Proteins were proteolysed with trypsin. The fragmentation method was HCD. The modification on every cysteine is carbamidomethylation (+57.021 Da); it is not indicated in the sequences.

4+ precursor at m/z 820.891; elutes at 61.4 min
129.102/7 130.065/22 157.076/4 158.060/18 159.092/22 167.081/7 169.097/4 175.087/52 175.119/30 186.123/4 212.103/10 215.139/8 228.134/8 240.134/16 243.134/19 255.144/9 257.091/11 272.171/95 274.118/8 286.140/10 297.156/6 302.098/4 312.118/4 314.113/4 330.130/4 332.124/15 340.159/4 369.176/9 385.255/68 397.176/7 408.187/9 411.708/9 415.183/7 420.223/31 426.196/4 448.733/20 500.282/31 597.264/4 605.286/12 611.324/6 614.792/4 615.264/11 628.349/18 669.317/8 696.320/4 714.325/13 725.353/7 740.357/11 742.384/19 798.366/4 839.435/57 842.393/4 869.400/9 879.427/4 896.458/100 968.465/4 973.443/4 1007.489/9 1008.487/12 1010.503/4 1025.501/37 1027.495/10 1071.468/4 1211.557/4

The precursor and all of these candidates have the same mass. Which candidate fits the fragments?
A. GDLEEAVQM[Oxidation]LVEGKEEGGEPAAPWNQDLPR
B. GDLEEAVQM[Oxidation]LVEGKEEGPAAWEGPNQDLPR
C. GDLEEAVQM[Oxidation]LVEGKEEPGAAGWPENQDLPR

B, peptide GDLEEAVQM[Oxidation]LVEGKEEGPAAWEGPNQDLPR.

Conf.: 98%
Identified fragments:
159.092	Imm-W
169.097	internal PA
175.119	y1+
186.123	internal GK
212.103	internal PN
215.139	internal LE-CO
228.134	internal VQ
240.134	internal PAA
243.134	internal LE
255.144	y2-NH3+
272.171	y2+
286.140	b3+
297.156	internal GPAA
312.118	internal EEA-H2O
330.130	internal EEA
340.159	internal PNQ
385.255	y3+
397.176	b4-H2O+
411.708	y7-NH3++
415.183	b4+
420.223	y7++
448.733	y8++
500.282	y4+
615.264	b6+
696.320	b7-H2O+
714.325	b7+
725.353	y6-NH3+
742.384	y6+
839.435	y7+
842.393	b8+
879.427	y8-NH3+
896.458	y8+
1007.489	y9-H2O+
1025.501	y9+